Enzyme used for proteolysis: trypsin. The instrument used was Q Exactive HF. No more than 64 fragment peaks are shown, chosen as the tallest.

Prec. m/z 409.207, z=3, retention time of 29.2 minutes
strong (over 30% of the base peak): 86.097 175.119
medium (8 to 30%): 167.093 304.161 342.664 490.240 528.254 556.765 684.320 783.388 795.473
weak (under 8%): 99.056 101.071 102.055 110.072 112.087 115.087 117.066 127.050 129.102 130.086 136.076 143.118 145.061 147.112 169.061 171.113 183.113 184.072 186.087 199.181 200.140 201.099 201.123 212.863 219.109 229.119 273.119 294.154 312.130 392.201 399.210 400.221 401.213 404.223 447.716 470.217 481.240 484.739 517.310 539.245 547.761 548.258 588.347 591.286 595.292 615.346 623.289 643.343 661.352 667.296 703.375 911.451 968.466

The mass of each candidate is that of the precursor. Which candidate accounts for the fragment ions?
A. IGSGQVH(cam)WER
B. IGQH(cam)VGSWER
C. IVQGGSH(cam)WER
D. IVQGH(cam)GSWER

Candidate A, IGSGQVH(cam)WER.

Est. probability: 90%
Peak assignments:
| m/z | ion |
|---|---|
| 86.097 | immonium L/I |
| 101.071 | immonium Q |
| 102.055 | immonium E |
| 110.072 | immonium H |
| 112.087 | immonium R-17 |
| 117.066 | internal-GS-28 |
| 127.050 | internal-GS-18 |
| 143.118 | a2 |
| 145.061 | internal-GS |
| 171.113 | b2 |
| 175.119 | y1 |
| 186.087 | internal-GQ |
| 273.119 | internal-SGQ |
| 294.154 | internal-VH(cam) |
| 304.161 | y2 |
| 342.664 | y4^2+ |
| 392.201 | y5^2+ |
| 447.716 | y6-17^2+ |
| 484.739 | y7^2+ |
| 490.240 | y3 |
| 528.254 | y8^2+ |
| 547.761 | y9-18^2+ |
| 556.765 | y9^2+ |
| 667.296 | y4-17 |
| 684.320 | y4 |
| 783.388 | y5 |
| 911.451 | y6 |
| 968.466 | y7 |